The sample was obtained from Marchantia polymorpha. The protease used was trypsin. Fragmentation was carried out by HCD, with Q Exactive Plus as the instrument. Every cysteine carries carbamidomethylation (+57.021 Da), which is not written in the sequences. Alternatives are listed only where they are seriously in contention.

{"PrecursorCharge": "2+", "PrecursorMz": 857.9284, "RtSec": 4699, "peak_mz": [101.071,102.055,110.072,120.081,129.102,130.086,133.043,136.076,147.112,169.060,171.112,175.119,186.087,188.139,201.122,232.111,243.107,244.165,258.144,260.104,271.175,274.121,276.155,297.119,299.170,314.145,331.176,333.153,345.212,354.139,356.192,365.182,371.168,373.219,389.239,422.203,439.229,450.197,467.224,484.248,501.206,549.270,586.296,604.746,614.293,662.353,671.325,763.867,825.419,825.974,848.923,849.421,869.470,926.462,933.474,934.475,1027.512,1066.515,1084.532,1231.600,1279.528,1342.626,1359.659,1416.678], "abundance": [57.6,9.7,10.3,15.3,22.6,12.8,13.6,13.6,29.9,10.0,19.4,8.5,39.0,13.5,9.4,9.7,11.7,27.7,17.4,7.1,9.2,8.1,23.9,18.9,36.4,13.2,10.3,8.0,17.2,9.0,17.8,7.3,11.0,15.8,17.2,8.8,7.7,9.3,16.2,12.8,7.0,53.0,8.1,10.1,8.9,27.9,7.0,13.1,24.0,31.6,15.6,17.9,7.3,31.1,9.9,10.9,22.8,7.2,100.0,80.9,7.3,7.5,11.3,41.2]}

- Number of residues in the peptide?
  Peptide length = 15 residues.

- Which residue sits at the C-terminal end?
  Lysine, i.e. K.

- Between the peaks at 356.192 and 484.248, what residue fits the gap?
  Gap: 128.056 | Match: glutamine (Q) | Residue mass: 128.059

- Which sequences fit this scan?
  LGQGQFGTTYLCIEK
Assignment confidence: 99%

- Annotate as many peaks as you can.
  y1 +K at 147.112, y2 +E at 276.155, y3 +I at 389.239, y4 +C at 549.270, y5 +L at 662.353, y6 +Y at 825.419, y7 +T at 926.462, y8 +T at 1027.512, y9 +G at 1084.532, y10 +F at 1231.600, y11 +Q at 1359.659, y12 +G at 1416.678, b2 +LG at 171.112, b3 +Q at 299.170, b4 +G at 356.192, b5 +Q at 484.248, y1-H2O at 129.102, y1-NH3 at 130.086, y2-H2O at 258.144, y9-H2O at 1066.515, y11-NH3 at 1342.626, y13-H2O(2+) at 763.867, b5-NH3 at 467.224, b6-NH3 at 614.293, a3 at 271.175, precursor-H2O(2+) at 848.923, internal GQ at 186.087, internal GQG at 243.107, internal LC at 274.121, internal QGQ at 314.145, internal GQF at 333.153, internal GQGQ at 371.168, imm(Q) at 101.071, imm(E) at 102.055, imm(F) at 120.081, imm(C(cam)) at 133.043, imm(Y) at 136.076, precursor-H2O(2+) M+1 at 849.421

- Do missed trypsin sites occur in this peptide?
  Missed cleavages: none.

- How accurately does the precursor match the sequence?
  The calculated m/z equals 857.9271; accordingly, the error equals +1.5 ppm.